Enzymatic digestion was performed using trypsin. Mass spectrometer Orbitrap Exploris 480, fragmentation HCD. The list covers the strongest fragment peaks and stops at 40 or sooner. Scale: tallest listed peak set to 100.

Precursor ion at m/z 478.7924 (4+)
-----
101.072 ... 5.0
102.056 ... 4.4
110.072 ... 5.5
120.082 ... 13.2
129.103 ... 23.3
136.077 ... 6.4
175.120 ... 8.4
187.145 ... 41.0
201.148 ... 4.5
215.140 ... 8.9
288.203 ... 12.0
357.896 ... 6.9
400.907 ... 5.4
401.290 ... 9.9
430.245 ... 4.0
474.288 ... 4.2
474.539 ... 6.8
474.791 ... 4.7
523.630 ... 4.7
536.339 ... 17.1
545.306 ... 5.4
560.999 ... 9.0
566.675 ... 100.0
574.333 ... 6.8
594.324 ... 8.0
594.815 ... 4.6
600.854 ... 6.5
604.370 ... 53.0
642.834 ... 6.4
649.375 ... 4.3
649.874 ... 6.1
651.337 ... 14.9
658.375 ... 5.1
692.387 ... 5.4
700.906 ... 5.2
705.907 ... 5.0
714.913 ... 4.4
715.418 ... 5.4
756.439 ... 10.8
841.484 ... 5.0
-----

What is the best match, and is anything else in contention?
TLLRLDEIRESGKILR
Posterior probability: 0.99

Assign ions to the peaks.
102.056 is imm. E, 175.120 is y(1)+, 187.145 is a(2)+, 201.148 is y(3)++, 215.140 is b(2)+, 288.203 is y(2)+, 357.896 is y(9)+++, 400.907 is y(10)+++, 401.290 is y(3)+, 474.288 is precursor-H2O++++, 474.539 is precursor-NH3++++, 474.791 is precursor-NH3++++ M+1, 536.339 is y(9)++, 566.675 is y(14)+++, 600.854 is y(10)++, 604.370 is y(15)+++, 649.375 is y(11)-H2O++, 649.874 is y(11)-H2O++ M+1, 658.375 is y(11)++, 692.387 is b(12)++, 705.907 is y(12)-H2O++, 714.913 is y(12)++, 715.418 is y(12)++ M+1, 756.439 is b(13)++, 841.484 is b(7)+

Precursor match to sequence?
Error +7.3 ppm vs. calculated m/z 478.7889.

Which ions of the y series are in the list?
y1, y2, y3, y9, y10, y11, y12, y14 and y15.